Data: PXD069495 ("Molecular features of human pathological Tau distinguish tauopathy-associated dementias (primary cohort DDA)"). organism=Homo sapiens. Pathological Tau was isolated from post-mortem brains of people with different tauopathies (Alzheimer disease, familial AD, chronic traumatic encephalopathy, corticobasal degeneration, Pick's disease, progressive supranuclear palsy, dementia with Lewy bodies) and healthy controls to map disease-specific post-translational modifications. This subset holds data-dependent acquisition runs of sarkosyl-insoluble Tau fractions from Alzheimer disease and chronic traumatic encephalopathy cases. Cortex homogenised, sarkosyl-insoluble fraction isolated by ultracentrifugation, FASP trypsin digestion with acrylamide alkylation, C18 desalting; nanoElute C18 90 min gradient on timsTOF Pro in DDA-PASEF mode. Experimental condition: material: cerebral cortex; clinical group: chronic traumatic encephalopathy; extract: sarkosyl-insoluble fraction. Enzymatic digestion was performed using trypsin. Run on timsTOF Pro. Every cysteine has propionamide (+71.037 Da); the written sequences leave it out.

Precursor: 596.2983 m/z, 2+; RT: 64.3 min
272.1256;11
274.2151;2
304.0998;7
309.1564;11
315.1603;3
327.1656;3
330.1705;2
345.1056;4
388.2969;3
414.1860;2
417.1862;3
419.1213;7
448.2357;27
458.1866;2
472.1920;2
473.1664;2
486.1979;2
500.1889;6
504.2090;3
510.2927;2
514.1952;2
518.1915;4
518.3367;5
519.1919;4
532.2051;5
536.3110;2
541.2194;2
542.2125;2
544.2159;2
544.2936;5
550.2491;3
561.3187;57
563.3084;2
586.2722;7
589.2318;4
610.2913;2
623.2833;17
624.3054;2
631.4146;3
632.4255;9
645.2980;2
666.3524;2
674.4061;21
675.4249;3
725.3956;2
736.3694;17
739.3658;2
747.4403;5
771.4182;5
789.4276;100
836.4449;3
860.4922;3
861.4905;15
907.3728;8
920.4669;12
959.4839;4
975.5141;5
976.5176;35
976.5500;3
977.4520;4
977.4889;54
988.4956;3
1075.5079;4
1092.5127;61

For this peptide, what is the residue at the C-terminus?
That is arginine (R).

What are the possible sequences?
VDGMDILCVR [0.99]

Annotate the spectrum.
b3 272.1256, internal DGMD 419.1213, y3 448.2357, b5-H2O 500.1889, b5 518.1915, y4-NH3 544.2936, y4 561.3187, y5 674.4061, y6-H2O 771.4182, y6 789.4276, y7 920.4669, y8-H2O 959.4839, y8 977.4889, y9-NH3 1075.5079, y9 1092.5127